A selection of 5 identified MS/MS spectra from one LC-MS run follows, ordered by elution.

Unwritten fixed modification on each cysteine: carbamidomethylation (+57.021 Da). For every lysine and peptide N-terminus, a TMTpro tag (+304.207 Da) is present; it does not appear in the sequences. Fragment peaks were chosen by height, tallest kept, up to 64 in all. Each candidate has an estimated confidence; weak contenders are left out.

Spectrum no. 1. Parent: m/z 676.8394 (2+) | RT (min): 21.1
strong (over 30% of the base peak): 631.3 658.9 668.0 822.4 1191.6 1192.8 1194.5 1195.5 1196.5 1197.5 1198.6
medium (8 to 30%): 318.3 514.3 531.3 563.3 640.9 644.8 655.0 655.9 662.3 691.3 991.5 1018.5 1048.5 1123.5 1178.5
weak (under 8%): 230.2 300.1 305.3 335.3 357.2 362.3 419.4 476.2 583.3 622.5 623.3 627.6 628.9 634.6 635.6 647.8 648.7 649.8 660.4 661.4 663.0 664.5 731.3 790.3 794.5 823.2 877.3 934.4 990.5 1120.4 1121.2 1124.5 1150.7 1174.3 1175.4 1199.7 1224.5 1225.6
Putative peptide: GGGSVCPVCR (prob. 99%)
Calculated mass: 1351.6661 Da
Mass error: -1.4 ppm
Measured neutral mass: 1351.664 Da
Order not shown by the fragments: P7-V8
Fragment annotation:
- 335.3: y2
- 362.3: b1
- 476.2: b3
- 514.3: y4-NH3
- 531.3: y4
- 563.3: b4
- 662.3: b5
- 668.0: precursor-H2O^2
- 691.3: y5
- 790.3: y6
- 822.4: b6
- 823.2: b6 isotope
- 877.3: y7
- 934.4: y8
- 990.5: a8
- 991.5: y9
- 1018.5: b8
- 1178.5: b9

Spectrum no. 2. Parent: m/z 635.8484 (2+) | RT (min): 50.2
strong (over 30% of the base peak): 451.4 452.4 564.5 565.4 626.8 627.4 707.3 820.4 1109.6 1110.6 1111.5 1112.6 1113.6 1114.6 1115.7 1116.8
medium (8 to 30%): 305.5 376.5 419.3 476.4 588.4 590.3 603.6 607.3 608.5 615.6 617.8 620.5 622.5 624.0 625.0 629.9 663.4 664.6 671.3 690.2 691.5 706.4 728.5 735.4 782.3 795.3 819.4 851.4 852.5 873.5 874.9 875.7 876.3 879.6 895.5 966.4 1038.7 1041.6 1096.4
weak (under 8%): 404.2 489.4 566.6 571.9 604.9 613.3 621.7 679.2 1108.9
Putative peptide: AIVFSGCGR (prob. 90%)
Calculated mass: 1269.6824 Da
Mass error: -0.1 ppm
Measured neutral mass: 1269.682 Da
Order not shown by the fragments: S5-G6, C7-G8
Fragment annotation:
- 376.5: b1
- 489.4: b2
- 588.4: b3
- 626.8: precursor-H2O^2
- 735.4: b4
- 782.3: y7
- 879.6: b6
- 895.5: y8
- 1096.4: b8

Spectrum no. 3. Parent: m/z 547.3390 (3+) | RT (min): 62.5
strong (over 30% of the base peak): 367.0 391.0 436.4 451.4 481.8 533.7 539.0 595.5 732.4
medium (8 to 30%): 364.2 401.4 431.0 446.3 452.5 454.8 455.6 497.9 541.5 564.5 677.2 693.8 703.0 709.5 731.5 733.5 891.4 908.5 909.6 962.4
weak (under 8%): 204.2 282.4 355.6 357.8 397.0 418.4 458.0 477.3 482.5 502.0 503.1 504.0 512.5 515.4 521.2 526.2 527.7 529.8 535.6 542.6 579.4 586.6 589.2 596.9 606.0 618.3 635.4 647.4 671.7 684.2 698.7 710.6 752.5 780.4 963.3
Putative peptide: VAYAAQPALK (prob. 99%)
Calculated mass: 1638.9954 Da
Mass error: -0.2 ppm
Measured neutral mass: 1638.995 Da
Order not shown by the fragments: V1-Y3
Fragment annotation:
- 367.0: y4^2
- 391.0: b5^2
- 431.0: y5^2
- 451.4: y1
- 452.5: y1 isotope
- 454.8: b6^2
- 502.0: y7^2
- 539.0: b8^2
- 541.5: precursor-H2O^3
- 564.5: y2
- 595.5: b9^2
- 635.4: y3
- 709.5: b4
- 710.6: b4 isotope
- 732.4: y4
- 733.5: y4 isotope
- 780.4: b5
- 908.5: b6
- 909.6: b6 isotope

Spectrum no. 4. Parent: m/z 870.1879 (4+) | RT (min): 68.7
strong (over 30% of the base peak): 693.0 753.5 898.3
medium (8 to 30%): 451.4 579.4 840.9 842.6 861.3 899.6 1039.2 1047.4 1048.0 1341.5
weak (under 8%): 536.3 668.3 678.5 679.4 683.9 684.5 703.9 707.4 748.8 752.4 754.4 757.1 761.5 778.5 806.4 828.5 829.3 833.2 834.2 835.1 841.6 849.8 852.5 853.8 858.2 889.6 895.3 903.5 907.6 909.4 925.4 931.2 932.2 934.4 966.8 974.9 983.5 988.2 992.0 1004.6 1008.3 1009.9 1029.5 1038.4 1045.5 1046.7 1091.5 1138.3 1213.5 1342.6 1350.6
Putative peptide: DFGEPGPSSGNGGGYGGPAQPPAAAQAAQQK (prob. 90%)
Calculated mass: 3476.7206 Da
Mass error: +0.5 ppm
Measured neutral mass: 3476.722 Da
Order not shown by the fragments: D1-E4, P5-G6, S9-G13, G14-Y15, P18-Q20, P21-A27
Fragment annotation:
- 451.4: y1
- 579.4: y2
- 693.0: y11^2
- 707.4: y3
- 753.5: b4
- 754.4: b4 isotope
- 778.5: y4
- 840.9: y14^2
- 842.6: b15^2
- 861.3: y15-NH3^2
- 898.3: y16^2
- 899.6: b17^2
- 907.6: b6
- 1004.6: b7
- 1008.3: y18^2
- 1047.4: b20^2
- 1091.5: b8
- 1341.5: b27-H2O^2

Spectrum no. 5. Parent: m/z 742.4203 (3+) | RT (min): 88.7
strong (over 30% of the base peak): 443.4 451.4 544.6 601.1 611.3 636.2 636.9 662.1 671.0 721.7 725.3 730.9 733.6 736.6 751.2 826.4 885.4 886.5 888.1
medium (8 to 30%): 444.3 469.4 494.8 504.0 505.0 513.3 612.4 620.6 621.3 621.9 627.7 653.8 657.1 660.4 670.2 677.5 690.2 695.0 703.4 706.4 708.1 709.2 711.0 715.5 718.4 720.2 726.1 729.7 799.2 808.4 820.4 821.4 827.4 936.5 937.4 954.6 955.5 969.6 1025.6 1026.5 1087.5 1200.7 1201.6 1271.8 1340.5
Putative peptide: LSDLSPAVIAQTNCK (prob. 99%)
Calculated mass: 2224.2382 Da
Mass error: +0.4 ppm
Measured neutral mass: 2224.239 Da
Order not shown by the fragments: L1-L4, P6-A7
Fragment annotation:
- 451.4: y1
- 494.8: b7^2
- 513.3: y6^2
- 544.6: b8^2
- 601.1: b9^2
- 611.3: y2
- 636.2: b10^2
- 703.4: y10^2
- 715.5: b4-H2O
- 725.3: y3
- 726.1: y3 isotope
- 733.6: b4
- 736.6: precursor-H2O^3
- 751.2: b12^2
- 799.2: b13-H2O^2
- 808.4: y4-H2O or b13^2
- 820.4: b5
- 821.4: b5 isotope
- 826.4: y4
- 827.4: y4 isotope
- 888.1: b14^2
- 936.5: y5-H2O
- 937.4: y5-H2O isotope
- 954.6: y5
- 955.5: y5 isotope
- 1025.6: y6
- 1026.5: y6 isotope
- 1087.5: b8
- 1200.7: b9
- 1201.6: b9 isotope
- 1271.8: b10

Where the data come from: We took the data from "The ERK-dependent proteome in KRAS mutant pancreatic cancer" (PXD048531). Sample origin: Homo sapiens. Enzymatic digestion was performed using trypsin. The peptide ions were fragmented by CID; the mass spectrometer was Orbitrap Fusion Lumos. MS2 resolution: low (0.5 m/z tolerance).